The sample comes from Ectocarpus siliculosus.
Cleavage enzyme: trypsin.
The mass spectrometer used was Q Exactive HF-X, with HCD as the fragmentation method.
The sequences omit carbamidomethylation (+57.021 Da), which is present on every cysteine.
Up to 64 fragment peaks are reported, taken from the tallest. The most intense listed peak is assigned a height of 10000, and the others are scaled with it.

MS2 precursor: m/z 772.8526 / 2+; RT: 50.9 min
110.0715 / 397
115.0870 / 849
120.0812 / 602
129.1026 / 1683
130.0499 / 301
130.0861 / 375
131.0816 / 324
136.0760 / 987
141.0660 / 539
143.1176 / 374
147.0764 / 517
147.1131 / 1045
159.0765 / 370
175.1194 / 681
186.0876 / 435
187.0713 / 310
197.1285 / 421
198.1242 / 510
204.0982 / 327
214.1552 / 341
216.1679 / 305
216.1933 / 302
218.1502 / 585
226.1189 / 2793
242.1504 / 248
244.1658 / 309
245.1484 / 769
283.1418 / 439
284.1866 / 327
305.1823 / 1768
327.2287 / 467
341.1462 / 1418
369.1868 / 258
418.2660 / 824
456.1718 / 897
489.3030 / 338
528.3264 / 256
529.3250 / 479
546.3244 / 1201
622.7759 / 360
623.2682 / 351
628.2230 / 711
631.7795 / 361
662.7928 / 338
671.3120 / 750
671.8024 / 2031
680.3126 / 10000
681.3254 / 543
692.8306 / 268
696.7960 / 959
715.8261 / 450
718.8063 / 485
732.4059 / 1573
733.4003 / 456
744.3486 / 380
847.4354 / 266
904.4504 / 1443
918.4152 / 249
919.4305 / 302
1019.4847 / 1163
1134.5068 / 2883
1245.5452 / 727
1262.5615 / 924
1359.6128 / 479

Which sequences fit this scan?
GGAPQDDGDWGALSAK (confidence 0.99)

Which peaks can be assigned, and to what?
y1-H2O 129.1026 | y1-NH3 130.0861 | internal-SA-CO 131.0816 | internal-SA-H2O 141.0660 | y1 147.1131 | internal-SA 159.0765 | b3 186.0876 | internal-PQ-CO 198.1242 | y2 218.1502 | internal-PQ 226.1189 | internal-GAL 242.1504 | b4 283.1418 | y3 305.1823 | internal-PQD 341.1462 | y4 418.2660 | internal-PQDD 456.1718 | y5 489.3030 | y6 546.3244 | y12-H2O++ 622.7759 | y12-NH3++ 623.2682 | internal-PQDDGD 628.2230 | y12++ 631.7795 | y13-H2O++ 671.3120 | y13-NH3++ 671.8024 | y13++ 680.3126 | y14++ 715.8261 | y7 732.4059 | y15++ 744.3486 | y8 847.4354 | y9 904.4504 | y10 1019.4847 | y11 1134.5068 | y12-NH3 1245.5452 | y12 1262.5615 | y13 1359.6128

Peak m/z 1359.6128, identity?
m/z 1359.6128 is y13: the last 13 residues (PQDDGDWGALSAK), charge 1+.